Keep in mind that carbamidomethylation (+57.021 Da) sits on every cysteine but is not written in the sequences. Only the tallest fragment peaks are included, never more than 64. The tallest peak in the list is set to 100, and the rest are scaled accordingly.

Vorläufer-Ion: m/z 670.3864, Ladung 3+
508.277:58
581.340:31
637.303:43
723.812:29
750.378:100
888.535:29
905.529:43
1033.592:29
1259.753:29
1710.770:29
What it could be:
#1 KLPEPGAVIGALILEFADR [60%]
Fragment assignments: 637.303 y5, 750.378 y6, 905.529 b9, 1033.592 b11, 1259.753 b13, 888.535 b9-17

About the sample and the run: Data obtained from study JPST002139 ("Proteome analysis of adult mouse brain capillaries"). The specimen is from Mus musculus. Protease: trypsin. The measurements were made on TripleTOF 5600.